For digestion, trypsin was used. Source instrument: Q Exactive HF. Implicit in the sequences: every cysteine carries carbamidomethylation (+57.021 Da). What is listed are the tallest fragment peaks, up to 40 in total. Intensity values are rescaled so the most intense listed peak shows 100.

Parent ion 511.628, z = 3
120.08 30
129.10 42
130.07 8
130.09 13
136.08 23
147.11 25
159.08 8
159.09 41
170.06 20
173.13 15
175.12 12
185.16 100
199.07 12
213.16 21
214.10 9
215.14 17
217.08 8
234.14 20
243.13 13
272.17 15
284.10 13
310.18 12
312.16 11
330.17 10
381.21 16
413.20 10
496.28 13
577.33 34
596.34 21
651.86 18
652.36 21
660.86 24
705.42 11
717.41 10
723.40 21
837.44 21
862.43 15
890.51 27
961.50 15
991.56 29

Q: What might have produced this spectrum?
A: VLESLTGQKPVFSK
Confidence: 99%

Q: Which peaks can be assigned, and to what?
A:
imm(F)	120.08
y1-H2O	129.10
y1-NH3	130.09
y1	147.11
TG internal	159.08
a2	185.16
ES-H2O internal	199.07
b2	213.16
LT internal	215.14
ES internal	217.08
y2	234.14
LE internal	243.13
LES-H2O internal	312.16
LES internal	330.17
y3	381.21
y9²⁺	496.28
y5	577.33
y11²⁺	596.34
y12-H2O²⁺	651.86
y12-H2O²⁺+i	652.36
y12²⁺	660.86
y6	705.42
y13²⁺	717.41
y8	890.51
y9	991.56

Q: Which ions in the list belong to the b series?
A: b2.

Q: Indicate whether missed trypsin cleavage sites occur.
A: No, none.

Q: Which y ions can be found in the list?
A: y1, y2, y3, y5, y6, y8, y9, y11, y12 and y13.

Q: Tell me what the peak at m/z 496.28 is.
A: At m/z 496.28: y9²⁺, corresponding to the last 9 residues (TGQKPVFSK), charge 2+.